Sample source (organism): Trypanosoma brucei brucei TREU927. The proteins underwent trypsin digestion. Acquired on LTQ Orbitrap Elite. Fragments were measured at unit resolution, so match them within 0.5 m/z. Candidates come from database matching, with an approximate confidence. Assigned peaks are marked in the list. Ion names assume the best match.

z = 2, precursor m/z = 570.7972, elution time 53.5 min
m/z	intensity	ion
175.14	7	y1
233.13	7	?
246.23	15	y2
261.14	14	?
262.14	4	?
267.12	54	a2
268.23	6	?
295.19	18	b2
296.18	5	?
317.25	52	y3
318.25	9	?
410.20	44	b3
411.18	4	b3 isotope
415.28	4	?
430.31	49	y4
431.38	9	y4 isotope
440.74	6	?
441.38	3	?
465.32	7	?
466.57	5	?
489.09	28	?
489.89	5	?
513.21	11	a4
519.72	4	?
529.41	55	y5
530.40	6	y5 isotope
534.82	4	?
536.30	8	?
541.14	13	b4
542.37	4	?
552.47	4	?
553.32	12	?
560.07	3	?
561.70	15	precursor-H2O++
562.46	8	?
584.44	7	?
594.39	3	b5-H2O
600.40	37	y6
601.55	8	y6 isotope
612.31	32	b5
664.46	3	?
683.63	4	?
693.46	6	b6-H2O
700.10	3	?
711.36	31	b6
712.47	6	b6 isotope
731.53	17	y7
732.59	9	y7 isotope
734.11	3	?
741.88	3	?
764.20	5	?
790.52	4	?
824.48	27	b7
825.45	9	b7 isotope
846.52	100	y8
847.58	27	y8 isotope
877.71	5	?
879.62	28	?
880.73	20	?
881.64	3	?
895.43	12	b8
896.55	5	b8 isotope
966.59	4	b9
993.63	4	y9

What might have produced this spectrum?
FFDMAVLAAR 0.99

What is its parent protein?
TRUD domain-containing protein (Tb11.02.3800, Q385G9), residues 279 to 288.

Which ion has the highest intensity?
m/z 846.52 corresponds to y8, i.e. the last 8 residues (DMAVLAAR), charge 1+.

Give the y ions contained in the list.
y1, y2, y3, y4, y5, y6, y7, y8 and y9.

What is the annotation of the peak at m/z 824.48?
m/z 824.48 is labelled b7, which refers to the first 7 residues (FFDMAVL), charge 1+.